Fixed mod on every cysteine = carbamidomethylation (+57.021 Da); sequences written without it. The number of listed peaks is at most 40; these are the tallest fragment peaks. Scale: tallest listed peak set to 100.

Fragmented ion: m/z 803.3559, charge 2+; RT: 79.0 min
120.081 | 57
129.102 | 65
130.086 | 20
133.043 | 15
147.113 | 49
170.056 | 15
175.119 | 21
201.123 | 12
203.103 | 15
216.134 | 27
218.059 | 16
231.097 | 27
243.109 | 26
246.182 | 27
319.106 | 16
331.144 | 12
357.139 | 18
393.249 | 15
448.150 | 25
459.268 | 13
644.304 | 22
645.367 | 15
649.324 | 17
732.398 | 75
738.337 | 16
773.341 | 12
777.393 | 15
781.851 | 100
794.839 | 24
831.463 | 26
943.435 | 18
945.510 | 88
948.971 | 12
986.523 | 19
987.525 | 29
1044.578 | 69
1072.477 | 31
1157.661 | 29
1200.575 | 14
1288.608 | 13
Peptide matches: {"[Carbamyl]-SGMSKEECFNFVK": "90%"}
Formula: C68H104N18O23S2
Explained intensity: 36%
From protein: Proteasome subunit beta (NEMVEDRAFT_v1g101124, A7S1L2)
Location: 142-154
Taxon: Nematostella vectensis
Observed mass: 1604.697 Da
Order not fixed by the main ion series: G2-M3, E7-N10
Fragment assignments:
147.113,y1+
246.182,y2+
393.249,y3+
943.435,y7+
1072.477,y8+
1200.575,y9+
644.304,y10++
738.337,y12++
319.106,b3+
129.102,y1-H2O+
130.086,y1-NH3+
170.056,b2-H2O+
794.839,p-NH3++
120.081,imm F
133.043,imm C(cam)

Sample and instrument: Derived from Nematostella vectensis. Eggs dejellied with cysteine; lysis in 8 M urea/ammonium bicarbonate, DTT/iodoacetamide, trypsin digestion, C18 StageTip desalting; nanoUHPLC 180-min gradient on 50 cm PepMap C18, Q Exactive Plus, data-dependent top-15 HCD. The proteins were cleaved with trypsin. Fragmentation by HCD.